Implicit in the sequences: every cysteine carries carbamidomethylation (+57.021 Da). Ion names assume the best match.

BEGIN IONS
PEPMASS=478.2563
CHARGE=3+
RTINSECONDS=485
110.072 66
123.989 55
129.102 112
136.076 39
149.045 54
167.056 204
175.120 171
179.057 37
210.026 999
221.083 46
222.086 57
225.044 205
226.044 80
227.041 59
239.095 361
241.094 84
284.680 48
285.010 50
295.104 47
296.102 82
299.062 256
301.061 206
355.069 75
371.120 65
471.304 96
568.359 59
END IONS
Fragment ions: 175.120 (y1 +R), 471.304 (y4 +PAK), 568.359 (y5 +P), 284.680 (y5++), 136.076 (imm. Y)
Candidate peptides: {"KYQASSEAPPAKR": "90%"}
Mods: none
Matched intensity: 11%
Bonds covered: 3 of 12
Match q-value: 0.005
Precursor neutral mass: 1431.747 Da

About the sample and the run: The sample was sourced from Homo sapiens. Recorded for this sample: material: cell lysate immunoprecipitate; genotype: stable Flag-TfR1 expression; treatment: anti-Flag pull-down (bait Flag-TfR1); extract: anti-Flag immunoprecipitation, gel-excised tryptic digest. Enzymatic digestion was performed using trypsin. MS/MS on Q Exactive, fragmentation by HCD.